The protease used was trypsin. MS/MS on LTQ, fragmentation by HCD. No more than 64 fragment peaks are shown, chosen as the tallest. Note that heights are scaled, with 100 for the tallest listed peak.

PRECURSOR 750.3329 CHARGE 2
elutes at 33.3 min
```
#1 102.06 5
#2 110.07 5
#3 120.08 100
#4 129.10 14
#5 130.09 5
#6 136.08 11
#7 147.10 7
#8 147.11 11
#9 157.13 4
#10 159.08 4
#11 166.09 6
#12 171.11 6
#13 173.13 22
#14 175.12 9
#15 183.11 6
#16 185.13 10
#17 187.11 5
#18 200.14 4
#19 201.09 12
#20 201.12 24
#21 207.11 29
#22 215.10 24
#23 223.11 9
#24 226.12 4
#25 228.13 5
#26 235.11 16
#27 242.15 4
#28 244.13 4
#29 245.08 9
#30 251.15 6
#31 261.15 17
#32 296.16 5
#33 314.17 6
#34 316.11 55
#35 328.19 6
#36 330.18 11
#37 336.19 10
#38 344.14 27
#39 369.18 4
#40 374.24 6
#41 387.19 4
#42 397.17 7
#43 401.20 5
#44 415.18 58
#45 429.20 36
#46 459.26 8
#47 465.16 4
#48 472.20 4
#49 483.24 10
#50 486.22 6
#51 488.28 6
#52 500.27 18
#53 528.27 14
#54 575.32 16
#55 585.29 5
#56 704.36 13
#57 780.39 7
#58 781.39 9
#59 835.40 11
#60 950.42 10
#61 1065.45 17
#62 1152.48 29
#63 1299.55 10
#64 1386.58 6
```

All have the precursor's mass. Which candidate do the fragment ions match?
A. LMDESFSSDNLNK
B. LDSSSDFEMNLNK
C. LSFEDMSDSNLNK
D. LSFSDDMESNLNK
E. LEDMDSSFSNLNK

D, i.e. LSFSDDMESNLNK.

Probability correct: 90%
Ions assigned:
102.06,imm(E)
120.08,imm(F)
129.10,y1-H2O
130.09,y1-NH3
147.11,y1
173.13,a2
183.11,b2-H2O
201.12,b2
244.13,y2-NH3
261.15,y2
330.18,b3-H2O
374.24,y3
465.16,FSDD internal
488.28,y4
575.32,y5
704.36,y6
835.40,y7
950.42,y8
1065.45,y9
1152.48,y10
1299.55,y11
1386.58,y12